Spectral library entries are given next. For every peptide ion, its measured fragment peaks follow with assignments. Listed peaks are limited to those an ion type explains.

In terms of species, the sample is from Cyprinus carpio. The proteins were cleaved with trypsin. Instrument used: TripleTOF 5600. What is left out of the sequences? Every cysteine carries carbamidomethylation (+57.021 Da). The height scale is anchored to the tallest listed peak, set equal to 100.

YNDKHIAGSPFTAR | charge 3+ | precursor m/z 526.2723
120.081	10	F immonium
136.076	100	Y immonium
173.094	15	int TA
296.168	23	y5(2+)
347.204	15	y3
450.214	19	b8(2+)
494.279	35	y4
533.264	24	b10-18(2+)
591.328	100	y5
640.283	60	b5-18
658.291	30	b5
735.374	94	y7
789.392	19	y8-17
806.413	65	y8
919.508	39	y9
968.441	11	b9-18
1056.574	10	y10
Confidence in the match: high, 90%

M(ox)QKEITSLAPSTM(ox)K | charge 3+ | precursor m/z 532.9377
129.101	3	y1-18
185.129	3	int LA
215.140	3	int IT
230.148	3	y2-64
258.142	3	y5-64(2+)
276.101	4	b2
290.145	18	y5(2+)
294.145	8	y2
331.198	7	y3-64
377.183	6	y3-18
395.199	13	y3
404.192	6	b3
408.700	15	b7-18(2+)
417.709	3	b7(2+)
418.228	5	y4-64
433.173	6	int PSTM(ox)
464.219	4	y4-18
465.244	8	b8-18(2+)
482.226	14	y4
515.282	50	y5-64
561.264	5	y5-18
579.279	100	y5
586.320	20	y6-64
618.326	5	a5
632.307	4	y6-18
646.318	13	b5
650.315	22	y6
717.343	4	b13-17(2+)
729.349	5	b6-18
747.377	9	b6
763.396	6	y7
786.436	6	y8-64
816.389	15	b7-18
834.408	24	b7
850.421	6	y8
947.485	8	b8
954.517	3	b9-64
Confidence in the match: very high, 99%